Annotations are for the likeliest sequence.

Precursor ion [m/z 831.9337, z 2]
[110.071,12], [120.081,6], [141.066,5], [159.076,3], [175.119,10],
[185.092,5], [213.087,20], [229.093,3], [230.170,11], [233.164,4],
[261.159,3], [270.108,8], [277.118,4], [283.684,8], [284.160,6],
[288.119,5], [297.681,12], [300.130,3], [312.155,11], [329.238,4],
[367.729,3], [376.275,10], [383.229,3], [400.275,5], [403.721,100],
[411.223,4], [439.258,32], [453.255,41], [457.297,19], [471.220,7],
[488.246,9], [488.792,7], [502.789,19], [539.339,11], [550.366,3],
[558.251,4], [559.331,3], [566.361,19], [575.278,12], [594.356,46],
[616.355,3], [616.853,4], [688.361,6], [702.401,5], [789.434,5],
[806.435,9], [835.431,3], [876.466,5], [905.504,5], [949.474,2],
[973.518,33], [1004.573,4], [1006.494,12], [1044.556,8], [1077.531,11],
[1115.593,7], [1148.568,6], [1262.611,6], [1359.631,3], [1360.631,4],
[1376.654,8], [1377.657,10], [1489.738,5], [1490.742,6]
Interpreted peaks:
  376.275 y(1) +K[+229.1629]
  539.339 y(2) +Y
  702.401 y(3) +Y
  789.434 y(4) +S
  876.466 y(5) +S
  973.518 y(6) +P
  1044.556 y(7) +A
  1115.593 y(8) +A
  159.076 b(2) +GT
  288.119 b(3) +E
  141.066 b(2)-H2O
  270.108 b(3)-H2O
  120.081 immonium F
  230.170 cleaved tag
Top candidate: GTEFLAAPSSYYK[+229.1629]
Est. probability: 99%
Competing matches: nothing close
Theoretical neutral mass: 1661.8504 Da; Intensity explained: 18%; Bond coverage: 10 of 12; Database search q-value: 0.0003; Order not fixed by the main ion series: G1-T2, F4-L5

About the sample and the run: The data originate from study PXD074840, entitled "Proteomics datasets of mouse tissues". Species of origin: Mus musculus. Conditions of this sample: strain: C57BL/6N; sex: male and female mixed in TMT set. The proteins were cleaved with trypsin. The fragmentation method was HCD, and the measurements were made on Orbitrap Exploris 240.